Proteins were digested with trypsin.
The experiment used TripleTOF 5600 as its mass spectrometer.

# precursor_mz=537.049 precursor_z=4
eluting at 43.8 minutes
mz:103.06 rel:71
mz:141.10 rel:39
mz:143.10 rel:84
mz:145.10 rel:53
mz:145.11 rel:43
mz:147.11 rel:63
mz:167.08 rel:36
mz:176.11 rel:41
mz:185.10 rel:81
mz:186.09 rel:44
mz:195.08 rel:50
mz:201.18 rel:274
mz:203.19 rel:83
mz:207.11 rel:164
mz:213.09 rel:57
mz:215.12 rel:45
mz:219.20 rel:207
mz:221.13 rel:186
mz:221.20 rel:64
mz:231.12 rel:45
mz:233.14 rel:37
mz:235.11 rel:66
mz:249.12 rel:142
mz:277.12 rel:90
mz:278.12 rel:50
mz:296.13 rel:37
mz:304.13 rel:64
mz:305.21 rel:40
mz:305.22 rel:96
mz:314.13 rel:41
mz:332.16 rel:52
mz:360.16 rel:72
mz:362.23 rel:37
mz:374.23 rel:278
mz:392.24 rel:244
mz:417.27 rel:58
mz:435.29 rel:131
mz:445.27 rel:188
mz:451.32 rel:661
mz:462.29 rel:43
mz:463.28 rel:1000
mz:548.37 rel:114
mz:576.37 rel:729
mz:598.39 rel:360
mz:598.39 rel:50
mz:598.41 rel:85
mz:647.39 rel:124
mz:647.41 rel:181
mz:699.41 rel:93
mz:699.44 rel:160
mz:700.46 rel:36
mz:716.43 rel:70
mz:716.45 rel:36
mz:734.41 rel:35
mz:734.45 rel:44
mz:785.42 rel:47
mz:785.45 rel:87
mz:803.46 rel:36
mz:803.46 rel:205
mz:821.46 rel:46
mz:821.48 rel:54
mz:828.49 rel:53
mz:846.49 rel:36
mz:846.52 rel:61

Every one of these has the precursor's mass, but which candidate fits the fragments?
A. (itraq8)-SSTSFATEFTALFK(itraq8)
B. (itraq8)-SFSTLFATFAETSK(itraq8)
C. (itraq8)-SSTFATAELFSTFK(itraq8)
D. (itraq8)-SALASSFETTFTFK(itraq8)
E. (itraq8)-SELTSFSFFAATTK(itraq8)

D; (itraq8)-SALASSFETTFTFK(itraq8).

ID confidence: 99%
Fragment annotation:
451.32 y1
598.39 y2
699.44 y3
846.52 y4
785.42 y11 2+
392.24 b1
463.28 b2
576.37 b3
647.41 b4
734.45 b5
821.46 b6
828.49 y4-H2O
445.27 b2-H2O
716.43 b5-H2O
803.46 b6-H2O
435.29 a2
548.37 a3
207.11 int SF-CO
221.13 int TF-CO
235.11 int SF
249.12 int TF
277.12 int FE
305.21 cleaved tag